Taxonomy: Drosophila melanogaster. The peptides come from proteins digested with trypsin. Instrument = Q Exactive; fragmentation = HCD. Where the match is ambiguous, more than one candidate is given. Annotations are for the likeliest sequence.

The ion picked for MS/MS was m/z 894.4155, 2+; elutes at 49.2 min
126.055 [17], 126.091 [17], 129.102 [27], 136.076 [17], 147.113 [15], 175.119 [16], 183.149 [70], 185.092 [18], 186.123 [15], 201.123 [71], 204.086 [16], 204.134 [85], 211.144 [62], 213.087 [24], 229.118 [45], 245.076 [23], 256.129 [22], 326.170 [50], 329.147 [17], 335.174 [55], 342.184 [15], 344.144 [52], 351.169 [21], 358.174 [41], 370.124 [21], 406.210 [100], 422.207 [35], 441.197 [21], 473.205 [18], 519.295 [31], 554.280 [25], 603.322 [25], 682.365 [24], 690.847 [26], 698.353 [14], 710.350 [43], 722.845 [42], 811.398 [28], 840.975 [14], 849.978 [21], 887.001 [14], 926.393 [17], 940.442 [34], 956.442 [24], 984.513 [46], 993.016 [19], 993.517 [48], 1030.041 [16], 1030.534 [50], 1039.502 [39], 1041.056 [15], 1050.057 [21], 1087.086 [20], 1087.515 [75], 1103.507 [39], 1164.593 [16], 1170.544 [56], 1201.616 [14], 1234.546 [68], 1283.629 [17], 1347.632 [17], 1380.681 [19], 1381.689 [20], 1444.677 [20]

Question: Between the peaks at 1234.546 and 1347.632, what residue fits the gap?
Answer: Between the peaks lies a gap of 113.086, matching leucine or isoleucine (L/I), for which the residue mass is 113.084.

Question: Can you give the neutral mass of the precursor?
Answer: 1786.816 Da, the result of (m/z minus 1.00728) times 2.

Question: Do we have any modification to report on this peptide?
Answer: Yes, the following: oxidation on M6.

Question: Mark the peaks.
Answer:
* 147.113 = y(1)
* 204.134 = y(2)
* 335.174 = y(3)
* 406.210 = y(4)
* 519.295 = y(5)
* 682.365 = y(6)
* 811.398 = y(7)
* 940.442 = y(8)
* 1087.515 = y(9)
* 1234.546 = y(10)
* 1347.632 = y(11)
* 1444.677 = y(12)
* 722.845 = y(12) 2+
* 229.118 = b(2)
* 344.144 = b(3)
* 441.197 = b(4)
* 554.280 = b(5)
* 129.102 = y(1)-H2O
* 186.123 = y(2)-H2O
* 1170.544 = y(10)-CH4SO
* 1283.629 = y(11)-CH4SO
* 1380.681 = y(12)-CH4SO
* 690.847 = y(12)-CH4SO 2+
* 201.123 = a(2)
* 183.149 = int(PL-CO)
* 185.092 = int(DP-CO)
* 211.144 = int(PL)
* 213.087 = int(DP)
* 245.076 = int(ED)
* 326.170 = int(DPL)
* 473.205 = int(DPLM[Oxidation])
* 136.076 = Imm-Y
* 1381.689 = y(12)-CH4SO isotope

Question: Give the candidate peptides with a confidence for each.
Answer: VEDPLM[Oxidation]FEEYIAMGK (99%)

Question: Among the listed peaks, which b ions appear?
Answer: b2, b3, b4 and b5.

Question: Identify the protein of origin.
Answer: Larval serum protein 1 alpha chain (Lsp1alpha, P11995), residues 46 to 60.

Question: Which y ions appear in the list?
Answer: y1, y2, y3, y4, y5, y6, y7, y8, y9, y10, y11 and y12.